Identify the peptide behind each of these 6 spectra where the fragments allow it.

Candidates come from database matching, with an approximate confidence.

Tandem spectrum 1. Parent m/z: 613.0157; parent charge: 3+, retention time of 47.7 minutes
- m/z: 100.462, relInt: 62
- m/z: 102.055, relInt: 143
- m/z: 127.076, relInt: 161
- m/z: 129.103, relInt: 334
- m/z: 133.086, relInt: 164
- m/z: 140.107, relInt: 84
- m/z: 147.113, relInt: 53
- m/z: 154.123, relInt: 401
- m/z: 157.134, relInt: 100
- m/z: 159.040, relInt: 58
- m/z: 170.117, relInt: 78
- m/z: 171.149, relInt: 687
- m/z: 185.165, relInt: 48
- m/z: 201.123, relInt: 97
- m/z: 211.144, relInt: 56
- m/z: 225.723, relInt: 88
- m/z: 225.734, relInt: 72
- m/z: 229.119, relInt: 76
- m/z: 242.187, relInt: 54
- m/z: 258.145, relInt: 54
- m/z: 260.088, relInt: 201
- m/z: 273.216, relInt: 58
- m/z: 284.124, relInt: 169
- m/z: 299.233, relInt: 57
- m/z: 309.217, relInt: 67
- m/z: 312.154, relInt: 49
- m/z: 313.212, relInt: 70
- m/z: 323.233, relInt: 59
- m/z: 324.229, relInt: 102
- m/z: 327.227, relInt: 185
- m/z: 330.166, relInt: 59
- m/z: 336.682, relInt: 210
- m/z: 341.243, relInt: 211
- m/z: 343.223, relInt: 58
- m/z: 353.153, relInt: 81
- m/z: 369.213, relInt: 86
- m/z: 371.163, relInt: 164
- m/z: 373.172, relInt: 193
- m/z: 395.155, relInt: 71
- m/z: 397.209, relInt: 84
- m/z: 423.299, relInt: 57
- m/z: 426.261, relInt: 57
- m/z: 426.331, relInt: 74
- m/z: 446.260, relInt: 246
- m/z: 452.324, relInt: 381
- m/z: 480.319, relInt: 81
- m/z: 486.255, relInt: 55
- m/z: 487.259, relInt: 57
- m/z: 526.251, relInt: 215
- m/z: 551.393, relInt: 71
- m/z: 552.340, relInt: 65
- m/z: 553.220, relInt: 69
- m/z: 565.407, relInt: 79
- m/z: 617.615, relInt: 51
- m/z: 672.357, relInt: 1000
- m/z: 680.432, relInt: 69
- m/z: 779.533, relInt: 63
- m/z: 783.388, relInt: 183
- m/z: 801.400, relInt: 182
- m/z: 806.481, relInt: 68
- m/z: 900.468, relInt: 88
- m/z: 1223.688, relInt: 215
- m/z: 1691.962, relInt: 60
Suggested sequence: [Carbamyl]-DTIIKPLLVEPEGLEK [90%]
Mods: carbamylation on the N-terminus
Monoisotopic mass: 1836.0244 Da
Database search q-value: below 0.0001
Species: Bos taurus
Annotation: 147.113 (y1 +K), 446.260 (y4 +GLE), 672.357 (y6 +PE), 336.682 (y6^2), 801.400 (y7 +E), 900.468 (y8 +V), 1223.688 (y11 +PLL), 159.040 (b1 +[Carbamyl]-D), 260.088 (b2 +T), 373.172 (b3 +I), 486.255 (b4 +I), 129.103 (y1-H2O), 258.145 (y2-H2O), 783.388 (y7-H2O), 806.481 (b7-H2O), 284.124 (int PEG), 324.229 (int PLL), 397.209 (int PEGL), 423.299 (int PLLV), 452.324 (int IIKP), 526.251 (int PEGLE), 552.340 (int PLLVE), 102.055 (imm(E))

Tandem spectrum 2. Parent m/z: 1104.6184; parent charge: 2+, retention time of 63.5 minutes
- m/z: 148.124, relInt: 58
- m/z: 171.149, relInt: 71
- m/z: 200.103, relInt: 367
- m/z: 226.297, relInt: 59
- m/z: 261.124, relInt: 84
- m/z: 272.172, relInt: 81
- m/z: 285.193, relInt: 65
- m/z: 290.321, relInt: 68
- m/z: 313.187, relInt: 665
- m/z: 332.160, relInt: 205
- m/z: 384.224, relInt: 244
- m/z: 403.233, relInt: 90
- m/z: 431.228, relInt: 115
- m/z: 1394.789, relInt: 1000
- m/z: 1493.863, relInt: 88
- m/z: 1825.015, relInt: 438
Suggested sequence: [Carbamyl]-GVLAPYAVPSELLLVEEIPR [40%]
Annotation: 272.172 (y2 +PR), 1394.789 (y12), 1493.863 (y13 +V), 1825.015 (y16 +PYA), 200.103 (b2 +[Carbamyl]-GV), 313.187 (b3 +L), 384.224 (b4 +A), 285.193 (a3), 261.124 (int PY), 332.160 (int APY), 431.228 (int PYAV)

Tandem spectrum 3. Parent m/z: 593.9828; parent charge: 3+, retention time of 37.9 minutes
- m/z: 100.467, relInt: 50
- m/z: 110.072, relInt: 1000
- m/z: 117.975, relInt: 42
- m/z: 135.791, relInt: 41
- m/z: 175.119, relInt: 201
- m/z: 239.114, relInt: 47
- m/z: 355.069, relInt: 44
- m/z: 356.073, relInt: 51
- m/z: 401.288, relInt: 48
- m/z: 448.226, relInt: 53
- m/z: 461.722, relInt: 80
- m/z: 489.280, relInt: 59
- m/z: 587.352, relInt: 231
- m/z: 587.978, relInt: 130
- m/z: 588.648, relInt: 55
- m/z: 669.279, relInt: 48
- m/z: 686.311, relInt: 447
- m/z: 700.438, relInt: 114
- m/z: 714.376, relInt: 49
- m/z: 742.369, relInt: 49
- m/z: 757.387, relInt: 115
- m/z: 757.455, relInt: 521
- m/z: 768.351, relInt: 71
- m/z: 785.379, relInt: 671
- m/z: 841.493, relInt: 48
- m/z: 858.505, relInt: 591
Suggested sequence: [Carbamyl]-LRDEEVHTGLGELLR [85%]
Mods: carbamylation on the N-terminus
Monoisotopic mass: 1778.9275 Da
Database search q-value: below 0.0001
Species: Mus musculus
Annotation: 175.119 (y1 +R), 401.288 (y3 +LL), 587.352 (y5 +GE), 700.438 (y6 +L), 757.455 (y7 +G), 858.505 (y8 +T), 686.311 (b5), 785.379 (b6 +V), 461.722 (b7^2 +H), 489.280 (y9-H2O^2), 669.279 (b5-NH3), 768.351 (b6-NH3), 757.387 (a6), 587.978 (parent-H2O^3), 239.114 (int HT), 110.072 (imm(H))

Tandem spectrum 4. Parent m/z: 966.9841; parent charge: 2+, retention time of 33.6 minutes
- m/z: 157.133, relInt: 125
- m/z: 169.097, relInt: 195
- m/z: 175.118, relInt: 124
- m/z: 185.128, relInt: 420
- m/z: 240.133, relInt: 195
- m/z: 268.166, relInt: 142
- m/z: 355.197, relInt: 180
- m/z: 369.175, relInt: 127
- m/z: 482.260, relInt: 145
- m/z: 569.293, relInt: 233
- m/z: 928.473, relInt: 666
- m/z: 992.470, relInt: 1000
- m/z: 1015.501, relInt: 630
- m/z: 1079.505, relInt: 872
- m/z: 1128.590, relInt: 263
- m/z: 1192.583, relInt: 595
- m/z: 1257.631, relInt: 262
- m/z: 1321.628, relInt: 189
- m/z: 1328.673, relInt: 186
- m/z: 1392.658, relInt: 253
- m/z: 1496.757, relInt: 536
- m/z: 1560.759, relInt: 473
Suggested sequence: IATSPAAELSPTELTEM[Oxidation]R [90%]
Mods: oxidation on M17
Monoisotopic mass: 1931.9510 Da
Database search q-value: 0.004
Species: Mus musculus
Annotation: 175.118 (y1 +R), 992.470 (y8), 1079.505 (y9 +S), 1192.583 (y10 +L), 1321.628 (y11 +E), 1392.658 (y12 +A), 1560.759 (y14 +PA), 185.128 (b2 +IA), 928.473 (y8-CH4SO), 1015.501 (y9-CH4SO), 1128.590 (y10-CH4SO), 1257.631 (y11-CH4SO), 1328.673 (y12-CH4SO), 1496.757 (y14-CH4SO), 268.166 (b3-H2O), 355.197 (b4-H2O), 157.133 (a2), 169.097 (int PA), 240.133 (int PAA), 369.175 (int PAAE), 482.260 (int PAAEL), 569.293 (int PAAELS)

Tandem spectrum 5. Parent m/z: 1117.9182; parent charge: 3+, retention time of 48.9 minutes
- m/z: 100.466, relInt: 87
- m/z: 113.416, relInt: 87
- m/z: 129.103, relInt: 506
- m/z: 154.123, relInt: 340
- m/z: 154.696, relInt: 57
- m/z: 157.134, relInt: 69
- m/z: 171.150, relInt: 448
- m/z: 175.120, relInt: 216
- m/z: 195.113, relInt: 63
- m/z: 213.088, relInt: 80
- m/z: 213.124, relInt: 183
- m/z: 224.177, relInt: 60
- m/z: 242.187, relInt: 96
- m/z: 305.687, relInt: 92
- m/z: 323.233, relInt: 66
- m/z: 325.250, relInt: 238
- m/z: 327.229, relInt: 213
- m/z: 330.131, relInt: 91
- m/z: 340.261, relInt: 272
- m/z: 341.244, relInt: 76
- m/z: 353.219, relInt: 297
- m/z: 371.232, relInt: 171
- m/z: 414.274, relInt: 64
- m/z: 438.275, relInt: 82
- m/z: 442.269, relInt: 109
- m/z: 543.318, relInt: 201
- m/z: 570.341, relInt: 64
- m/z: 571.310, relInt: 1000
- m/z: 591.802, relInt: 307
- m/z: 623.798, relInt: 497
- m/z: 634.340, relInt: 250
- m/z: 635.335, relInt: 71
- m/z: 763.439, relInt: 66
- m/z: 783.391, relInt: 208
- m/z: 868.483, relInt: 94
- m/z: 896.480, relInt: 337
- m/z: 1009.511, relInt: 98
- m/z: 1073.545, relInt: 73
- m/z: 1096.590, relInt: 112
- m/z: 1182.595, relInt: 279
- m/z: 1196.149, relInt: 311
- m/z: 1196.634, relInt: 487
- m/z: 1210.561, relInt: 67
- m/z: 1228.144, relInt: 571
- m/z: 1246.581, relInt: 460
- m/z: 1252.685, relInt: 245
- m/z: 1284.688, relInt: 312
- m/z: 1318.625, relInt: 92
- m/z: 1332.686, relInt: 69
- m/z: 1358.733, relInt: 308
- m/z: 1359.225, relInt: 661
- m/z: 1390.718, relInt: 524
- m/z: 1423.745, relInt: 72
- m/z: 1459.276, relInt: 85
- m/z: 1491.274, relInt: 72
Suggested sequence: KLEAEPDLPLVQPVFITVDPERDDVAAM[Oxidation]AR picked at isotope +1 [90%]
Mods: oxidation on M28
Monoisotopic mass: 3349.7228 Da
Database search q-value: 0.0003
Species: Mus musculus
Annotation: 175.120 (y1 +R), 634.340 (y6), 1246.581 (y11), 623.798 (y11^2), 1009.511 (y18^2), 1073.545 (y19^2 +Q), 1228.144 (y22^2 +PLV), 1284.688 (y23^2 +L), 1390.718 (y25^2 +PD), 242.187 (b2 +KL), 371.232 (b3 +E), 442.269 (b4 +A), 571.310 (b5 +E), 783.391 (b7 +PD), 896.480 (b8 +L), 1359.225 (b24^2), 570.341 (y6-CH4SO), 1182.595 (y11-CH4SO), 591.802 (y11-CH4SO^2), 1196.149 (y22-CH4SO^2), 1252.685 (y23-CH4SO^2), 1358.733 (y25-CH4SO^2), 224.177 (b2-H2O), 353.219 (b3-H2O), 213.124 (b4-NH3^2), 414.274 (a4), 543.318 (a5), 868.483 (a8), 213.088 (int PD), 330.131 (int EAE), 438.275 (int PLVQ)

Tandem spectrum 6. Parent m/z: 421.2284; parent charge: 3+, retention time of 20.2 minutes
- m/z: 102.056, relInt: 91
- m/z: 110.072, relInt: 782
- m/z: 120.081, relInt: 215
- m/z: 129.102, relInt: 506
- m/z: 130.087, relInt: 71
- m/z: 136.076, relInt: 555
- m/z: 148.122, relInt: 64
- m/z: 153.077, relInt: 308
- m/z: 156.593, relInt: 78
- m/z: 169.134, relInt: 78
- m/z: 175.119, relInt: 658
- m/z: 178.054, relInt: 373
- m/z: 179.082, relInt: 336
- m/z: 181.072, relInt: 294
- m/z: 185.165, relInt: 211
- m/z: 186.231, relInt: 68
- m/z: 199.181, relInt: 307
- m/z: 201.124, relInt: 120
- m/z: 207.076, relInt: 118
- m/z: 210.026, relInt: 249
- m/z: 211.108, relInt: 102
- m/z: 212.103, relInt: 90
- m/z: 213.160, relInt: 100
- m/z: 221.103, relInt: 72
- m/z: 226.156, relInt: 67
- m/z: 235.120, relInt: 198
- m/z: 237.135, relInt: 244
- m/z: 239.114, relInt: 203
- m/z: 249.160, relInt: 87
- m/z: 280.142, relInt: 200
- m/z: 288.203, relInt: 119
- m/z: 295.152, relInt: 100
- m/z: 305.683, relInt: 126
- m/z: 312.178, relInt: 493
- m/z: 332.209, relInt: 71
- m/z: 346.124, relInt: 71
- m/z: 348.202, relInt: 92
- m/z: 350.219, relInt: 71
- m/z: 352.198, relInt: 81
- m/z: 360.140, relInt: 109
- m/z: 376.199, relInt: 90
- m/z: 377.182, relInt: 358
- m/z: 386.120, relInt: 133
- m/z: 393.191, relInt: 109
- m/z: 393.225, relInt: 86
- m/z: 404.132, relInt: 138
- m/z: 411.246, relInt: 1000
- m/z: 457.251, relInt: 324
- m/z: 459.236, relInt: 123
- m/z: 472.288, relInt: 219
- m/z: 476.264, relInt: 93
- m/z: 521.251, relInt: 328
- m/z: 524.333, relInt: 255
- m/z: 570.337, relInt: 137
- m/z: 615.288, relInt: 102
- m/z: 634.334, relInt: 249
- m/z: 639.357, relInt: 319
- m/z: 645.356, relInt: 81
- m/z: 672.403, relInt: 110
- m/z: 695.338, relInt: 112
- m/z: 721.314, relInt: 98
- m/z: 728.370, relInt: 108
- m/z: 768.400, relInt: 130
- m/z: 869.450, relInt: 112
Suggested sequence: [Carbamyl]-HVLTEDIVHR [85%]
Mods: carbamylation on the N-terminus
Monoisotopic mass: 1260.6575 Da
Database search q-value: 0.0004
Species: Mus musculus
Annotation: 175.119 (y1 +R), 312.178 (y2 +H), 156.593 (y2^2), 411.246 (y3 +V), 524.333 (y4 +I), 639.357 (y5 +D), 768.400 (y6 +E), 869.450 (y7 +T), 181.072 (b1 +[Carbamyl]-H), 280.142 (b2 +V), 393.225 (b3 +L), 295.152 (y2-NH3), 476.264 (b4-H2O), 153.077 (a1), 346.124 (int TED), 350.219 (int IVH), 102.056 (imm(E)), 110.072 (imm(H))

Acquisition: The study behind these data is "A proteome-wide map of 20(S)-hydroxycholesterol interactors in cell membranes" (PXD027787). Taxonomy: Mus musculus. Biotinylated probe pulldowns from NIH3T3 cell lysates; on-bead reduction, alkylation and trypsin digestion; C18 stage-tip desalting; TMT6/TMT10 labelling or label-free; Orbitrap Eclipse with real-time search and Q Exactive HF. Sample details: strain: NIH3T3; material: cell lysate; extract: biotinylated 20(S)-hydroxycholesterol probe pulldown. Protease: trypsin. The fragments were produced by HCD.